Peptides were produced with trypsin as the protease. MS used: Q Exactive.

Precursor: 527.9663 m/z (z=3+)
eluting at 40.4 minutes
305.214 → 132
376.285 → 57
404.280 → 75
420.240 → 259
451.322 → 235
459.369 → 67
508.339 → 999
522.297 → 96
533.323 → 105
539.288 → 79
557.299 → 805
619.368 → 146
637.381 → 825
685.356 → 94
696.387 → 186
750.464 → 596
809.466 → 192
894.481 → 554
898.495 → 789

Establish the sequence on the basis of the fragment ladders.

The precursor ion at m/z 527.9663 carries charge 3+, so its neutral mass is 1580.877 Da.

From the C-terminus, the y series, with water plus one proton (19.018) as its origin:
y1 451.322: +432.304 = K(+304.21)
y2 508.339: +57.017 = G
y3 637.381: +129.042 = E
y4 750.464: +113.083 = L/I
Subtract the last y ion from the whole peptide (MH+): 831.42 = a gap (residues unknown)

b series from the N-terminal end, starting value H+ (1.007):
b1 420.240: +419.233 = D with the terminal +304.21
b2 557.299: +137.059 = H
b3 685.356: +128.057 = Q

Between the cleavages of b 685.356 and y 750.464, by the precursor mass: 147.07 = F

The matched peptide reads [+304.2071]-DHQFLEGK[+304.2071] and has a calculated mass of 1580.881 Da. Note that the steps do not separate L from I.

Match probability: 99%
Annotated peaks: y1 at 451.322; y2 at 508.339; y3 at 637.381; y4 at 750.464; b1 at 420.240; b2 at 557.299; b3 at 685.356; y3-H2O at 619.368; b2-H2O at 539.288; whole tag at 305.214